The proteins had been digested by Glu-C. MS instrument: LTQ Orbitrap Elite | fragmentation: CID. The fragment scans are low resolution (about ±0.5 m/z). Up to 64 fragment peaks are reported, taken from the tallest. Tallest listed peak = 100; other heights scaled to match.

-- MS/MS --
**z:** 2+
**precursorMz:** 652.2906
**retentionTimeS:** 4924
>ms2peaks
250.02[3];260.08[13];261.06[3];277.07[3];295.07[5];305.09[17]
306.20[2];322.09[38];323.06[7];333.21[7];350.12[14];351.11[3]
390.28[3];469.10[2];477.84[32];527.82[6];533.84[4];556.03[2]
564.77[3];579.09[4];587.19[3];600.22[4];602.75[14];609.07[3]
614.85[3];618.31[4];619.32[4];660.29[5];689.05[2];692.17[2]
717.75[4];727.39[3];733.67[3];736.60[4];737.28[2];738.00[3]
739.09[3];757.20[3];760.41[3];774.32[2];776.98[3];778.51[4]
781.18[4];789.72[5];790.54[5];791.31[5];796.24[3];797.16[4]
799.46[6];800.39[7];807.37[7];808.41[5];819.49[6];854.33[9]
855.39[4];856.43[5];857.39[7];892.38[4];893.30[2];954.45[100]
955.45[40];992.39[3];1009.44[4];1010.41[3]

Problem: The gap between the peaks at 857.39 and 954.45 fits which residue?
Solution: Difference 97.06, in line with proline (P) (residue mass 97.05).

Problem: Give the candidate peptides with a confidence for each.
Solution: WYPPGHGDVFE, 99%

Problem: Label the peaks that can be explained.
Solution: 295.07 y2 +FE, 760.41 y7, 857.39 y8 +P, 954.45 y9 +P, 477.84 y9++, 350.12 b2 +WY, 1009.44 b9, 277.07 y2-H2O, 892.38 b8-H2O, 322.09 a2, 351.11 b2 13C, 893.30 b8-H2O 13C, 955.45 y9 13C, 1010.41 b9 13C

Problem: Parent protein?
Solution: Probable UTP--glucose-1-phosphate uridylyltransferase (fyu1, P78811), residues 217 to 227.

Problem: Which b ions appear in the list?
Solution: b2 and b9.